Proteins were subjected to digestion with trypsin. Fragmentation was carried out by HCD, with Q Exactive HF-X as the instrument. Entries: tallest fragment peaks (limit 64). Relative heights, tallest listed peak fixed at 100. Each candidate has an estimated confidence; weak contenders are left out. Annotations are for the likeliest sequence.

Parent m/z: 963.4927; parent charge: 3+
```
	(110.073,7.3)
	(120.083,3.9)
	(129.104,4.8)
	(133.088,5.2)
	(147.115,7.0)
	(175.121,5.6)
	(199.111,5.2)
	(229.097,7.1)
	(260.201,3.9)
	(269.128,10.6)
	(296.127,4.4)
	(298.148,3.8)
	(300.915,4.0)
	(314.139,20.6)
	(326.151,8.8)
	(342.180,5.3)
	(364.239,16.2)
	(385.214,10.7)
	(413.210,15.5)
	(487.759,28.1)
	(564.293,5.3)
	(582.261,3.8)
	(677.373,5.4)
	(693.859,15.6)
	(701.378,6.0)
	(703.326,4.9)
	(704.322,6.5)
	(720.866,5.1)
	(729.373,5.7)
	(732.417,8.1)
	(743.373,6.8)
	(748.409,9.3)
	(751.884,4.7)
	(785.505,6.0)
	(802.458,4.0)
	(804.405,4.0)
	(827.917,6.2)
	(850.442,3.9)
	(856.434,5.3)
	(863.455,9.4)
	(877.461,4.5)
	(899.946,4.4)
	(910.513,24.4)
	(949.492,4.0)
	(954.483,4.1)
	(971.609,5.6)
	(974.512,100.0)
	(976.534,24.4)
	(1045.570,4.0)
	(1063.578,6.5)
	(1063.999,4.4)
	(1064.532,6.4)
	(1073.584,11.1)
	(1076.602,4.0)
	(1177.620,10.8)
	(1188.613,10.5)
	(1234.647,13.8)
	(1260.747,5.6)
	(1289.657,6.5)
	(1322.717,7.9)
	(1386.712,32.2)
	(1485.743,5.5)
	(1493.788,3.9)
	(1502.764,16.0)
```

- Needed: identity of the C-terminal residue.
  R = arginine.

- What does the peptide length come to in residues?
  27 residues long.

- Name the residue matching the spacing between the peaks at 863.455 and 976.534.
  Difference 113.079, in line with leucine or isoleucine (L/I) (residue mass 113.084).

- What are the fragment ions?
  175.121  y1
564.293  y4
677.373  y5
748.409  y6
877.461  y7
974.512  y8
487.759  y8++
1073.584  y9
1188.613  y10
1289.657  y11
1386.712  y12
693.859  y12++
827.917  y15++
856.434  y16++
364.239  b3
732.417  b7
863.455  b8
976.534  b9
1063.578  b10
1177.620  b11
1234.647  b12
1502.764  b15
751.884  b15++
910.513  y8-CH4SO
1322.717  y12-CH4SO
1493.788  y14-CH4SO
1045.570  b10-H2O
1485.743  b15-NH3
743.373  b15-NH3++
899.946  b18-NH3++
199.111  int. PT
269.128  int. NGP
296.127  int. PTD-H2O
314.139  int. PTD
326.151  int. NGPG
413.210  int. PTDV
582.261  int. PGNPTD
110.073  immonium H

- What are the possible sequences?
  LLHPDGVMLSNGPGNPTDVPEALEM(ox)IR (confidence 0.99)

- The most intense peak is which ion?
  m/z 974.512 is y8: the last 8 residues (PEALEMIR), charge 1+.

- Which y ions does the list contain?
  y1, y4, y5, y6, y7, y8, y9, y10, y11, y12, y15 and y16.

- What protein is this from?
  Carbamoyl phosphate synthase small chain (pyrAA, A0A1D2JX70, Brochothrix thermosphacta), residues 209 to 235.

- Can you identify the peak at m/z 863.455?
  m/z 863.455 is identified as b8, representing the first 8 residues (LLHPDGVM), charge 1+.